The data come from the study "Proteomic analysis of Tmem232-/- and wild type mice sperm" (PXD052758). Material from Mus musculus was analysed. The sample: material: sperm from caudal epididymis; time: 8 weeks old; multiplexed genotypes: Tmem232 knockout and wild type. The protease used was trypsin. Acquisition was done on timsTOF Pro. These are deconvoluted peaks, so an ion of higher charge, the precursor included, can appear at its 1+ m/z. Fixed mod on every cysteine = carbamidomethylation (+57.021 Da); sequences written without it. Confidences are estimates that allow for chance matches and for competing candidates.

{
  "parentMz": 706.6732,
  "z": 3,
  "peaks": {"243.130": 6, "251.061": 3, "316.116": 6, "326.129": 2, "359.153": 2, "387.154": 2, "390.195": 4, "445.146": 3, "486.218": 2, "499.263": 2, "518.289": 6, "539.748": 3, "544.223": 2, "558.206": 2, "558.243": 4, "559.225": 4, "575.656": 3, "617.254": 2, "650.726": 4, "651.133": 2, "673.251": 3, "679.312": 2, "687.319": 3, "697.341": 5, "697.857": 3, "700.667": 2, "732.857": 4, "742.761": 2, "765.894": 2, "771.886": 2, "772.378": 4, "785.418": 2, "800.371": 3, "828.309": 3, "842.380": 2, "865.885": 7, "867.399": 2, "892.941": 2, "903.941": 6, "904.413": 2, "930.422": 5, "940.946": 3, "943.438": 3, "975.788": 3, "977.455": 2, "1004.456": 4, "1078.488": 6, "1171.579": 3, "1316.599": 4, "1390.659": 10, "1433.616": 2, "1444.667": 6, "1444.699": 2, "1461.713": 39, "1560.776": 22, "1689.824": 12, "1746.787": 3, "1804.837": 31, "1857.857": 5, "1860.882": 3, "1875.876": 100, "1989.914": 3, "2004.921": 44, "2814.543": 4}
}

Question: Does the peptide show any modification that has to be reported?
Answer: None.

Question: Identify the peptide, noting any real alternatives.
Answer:
* LEADEVAAQLERCDKENK: 99%

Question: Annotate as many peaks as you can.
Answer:
390.195	y3
518.289	y4
1078.488	y8
539.748	y8²⁺
1390.659	y11
1461.713	y12
1560.776	y13
1689.824	y14
1804.837	y15
1875.876	y16
2004.921	y17
243.130	b2
558.243	b5
1857.857	b16
687.319	y11-NH3²⁺
1444.699	y12-NH3
771.886	y13-H2O²⁺
772.378	y13-NH3²⁺
977.455	b17-H2O²⁺
700.667	precursor-H2O³⁺

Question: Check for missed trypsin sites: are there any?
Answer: Count: 2. Location: after R12 and K15.